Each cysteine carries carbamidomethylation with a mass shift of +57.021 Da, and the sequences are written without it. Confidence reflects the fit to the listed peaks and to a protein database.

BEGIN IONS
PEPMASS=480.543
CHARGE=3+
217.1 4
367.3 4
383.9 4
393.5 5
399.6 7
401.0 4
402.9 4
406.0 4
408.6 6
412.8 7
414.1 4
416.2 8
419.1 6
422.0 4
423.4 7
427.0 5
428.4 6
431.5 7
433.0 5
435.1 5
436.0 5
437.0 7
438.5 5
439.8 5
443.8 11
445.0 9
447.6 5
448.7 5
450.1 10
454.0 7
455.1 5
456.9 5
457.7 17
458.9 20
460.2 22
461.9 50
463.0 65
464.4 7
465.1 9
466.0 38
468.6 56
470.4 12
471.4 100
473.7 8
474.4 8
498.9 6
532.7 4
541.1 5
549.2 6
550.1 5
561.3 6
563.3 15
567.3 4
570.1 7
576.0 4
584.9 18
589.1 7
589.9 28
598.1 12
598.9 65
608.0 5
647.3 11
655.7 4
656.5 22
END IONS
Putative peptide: KDAIAY[+79.9663]WLGS[+79.9663]R
Conf.: moderate, 80%
Other candidates: something else, very weak, 20%
Fragment assignments: y(7)-H3PO4²⁺ (457.7); b(7)²⁺ (465.1); y(6)²⁺ (471.4); y(8)²⁺ (563.3); y(9)-H2O²⁺ (589.9); y(9)²⁺ (598.9); y(10)-H2O²⁺ (647.3); y(10)²⁺ (656.5)

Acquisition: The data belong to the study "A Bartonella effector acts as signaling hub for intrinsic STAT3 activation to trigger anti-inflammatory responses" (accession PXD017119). Sampled organism(s): Mus musculus. Reduction/alkylation, Lys-C and trypsin digestion, C18 desalting, TiO2 phosphopeptide enrichment, LC-MS/MS on LTQ Orbitrap Elite. The sample: strain: JAWS II; extract: TiO2 phosphopeptide enrichment. Note that the instrument was LTQ Orbitrap Elite. Low-resolution MS/MS; allow 0.5 m/z on fragment masses.